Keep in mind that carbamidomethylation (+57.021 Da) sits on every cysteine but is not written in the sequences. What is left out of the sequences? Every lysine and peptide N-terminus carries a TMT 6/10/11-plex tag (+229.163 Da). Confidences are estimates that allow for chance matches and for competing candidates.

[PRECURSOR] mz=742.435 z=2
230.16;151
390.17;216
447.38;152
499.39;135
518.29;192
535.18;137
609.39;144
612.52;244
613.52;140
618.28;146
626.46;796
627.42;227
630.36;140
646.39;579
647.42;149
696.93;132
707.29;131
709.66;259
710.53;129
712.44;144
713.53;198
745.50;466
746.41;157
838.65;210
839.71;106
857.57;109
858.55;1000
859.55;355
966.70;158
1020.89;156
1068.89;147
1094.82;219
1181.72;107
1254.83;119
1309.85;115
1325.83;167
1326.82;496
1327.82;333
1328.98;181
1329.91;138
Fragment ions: b1 = 390.17, b2 = 518.29, y5-NH3 = 609.39, a3 = 618.28, y5 = 626.46, y5 isotope = 627.42, b3 = 646.39, b3 isotope = 647.42, b4 = 745.50, b4 isotope = 746.41, y7 = 838.65, y7 isotope = 839.71, b5 = 858.55, b5 isotope = 859.55, y8 = 966.70, y9 = 1094.82, b8 = 1181.72, b9 = 1309.85
Candidates, best first:
* CQQVIPLIQR | very high
Neutral mass: 1482.855 Da

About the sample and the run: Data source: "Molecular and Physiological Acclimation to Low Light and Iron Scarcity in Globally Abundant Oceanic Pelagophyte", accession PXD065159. Organism of origin: Pelagomonas calceolata. Experimental condition: strain: CCMP1756; material: cells; medium: Aquil synthetic seawater; mixed conditions: iron replete, deplete and resupply at high and low light, day and night, plus pooled reference; fraction: 4. The peptides result from digestion with trypsin. Fragmentation was carried out by CID, with LTQ Orbitrap Velos as the instrument. The fragment scans are low resolution (about ±0.5 m/z).